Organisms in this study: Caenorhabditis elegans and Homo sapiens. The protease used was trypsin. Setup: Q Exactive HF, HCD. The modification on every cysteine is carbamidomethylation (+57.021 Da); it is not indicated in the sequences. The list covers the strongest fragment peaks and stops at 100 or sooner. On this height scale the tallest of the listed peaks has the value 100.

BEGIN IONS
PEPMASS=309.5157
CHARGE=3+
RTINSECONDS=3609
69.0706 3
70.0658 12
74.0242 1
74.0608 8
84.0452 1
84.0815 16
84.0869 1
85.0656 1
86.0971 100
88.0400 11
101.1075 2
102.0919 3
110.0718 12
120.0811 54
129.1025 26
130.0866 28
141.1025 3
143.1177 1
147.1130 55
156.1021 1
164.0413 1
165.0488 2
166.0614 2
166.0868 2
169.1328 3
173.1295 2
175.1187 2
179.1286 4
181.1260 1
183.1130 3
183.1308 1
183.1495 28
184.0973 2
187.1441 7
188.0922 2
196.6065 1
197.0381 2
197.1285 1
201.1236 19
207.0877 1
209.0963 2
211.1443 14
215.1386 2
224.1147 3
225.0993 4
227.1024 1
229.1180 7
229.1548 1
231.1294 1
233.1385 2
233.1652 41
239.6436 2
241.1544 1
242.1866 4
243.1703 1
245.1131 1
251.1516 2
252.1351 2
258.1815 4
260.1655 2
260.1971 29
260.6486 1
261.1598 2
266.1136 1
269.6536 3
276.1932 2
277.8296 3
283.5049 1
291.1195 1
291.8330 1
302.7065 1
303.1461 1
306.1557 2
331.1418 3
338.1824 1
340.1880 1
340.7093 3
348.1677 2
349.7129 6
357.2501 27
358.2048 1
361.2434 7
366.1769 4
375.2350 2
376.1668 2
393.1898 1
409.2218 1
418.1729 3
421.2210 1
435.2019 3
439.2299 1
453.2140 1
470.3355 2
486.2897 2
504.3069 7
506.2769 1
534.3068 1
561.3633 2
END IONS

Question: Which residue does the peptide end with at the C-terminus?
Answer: K, lysine.

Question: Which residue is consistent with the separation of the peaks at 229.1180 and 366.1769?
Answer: The gap amounts to 137.0589; the matching residue is histidine (H) at residue mass 137.0589.

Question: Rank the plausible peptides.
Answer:
* DIHSLTLK, high

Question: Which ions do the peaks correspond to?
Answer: {"74.0608": "y1++", "84.0815": "immonium K-NH3", "86.0971": "immonium L/I", "88.0400": "a1", "101.1075": "immonium K", "110.0718": "immonium H", "129.1025": "y1-H2O", "130.0866": "y1-NH3", "147.1130": "y1", "181.1260": "y3++", "187.1441": "internal-LT-CO", "197.1285": "internal-LT-H2O", "201.1236": "a2", "207.0877": "internal-HS-H2O", "215.1386": "internal-LT", "225.0993": "internal-HS", "229.1180": "b2", "229.1548": "y4-NH3++", "242.1866": "y2-H2O", "243.1703": "y2-NH3", "251.1516": "internal-IH", "260.1971": "y2", "338.1824": "a3", "340.7093": "y6-H2O++", "348.1677": "b3-H2O", "349.7129": "y6++", "361.2434": "y3", "366.1769": "b3", "435.2019": "b4-H2O", "439.2299": "internal-HSLT", "453.2140": "b4", "561.3633": "y5"}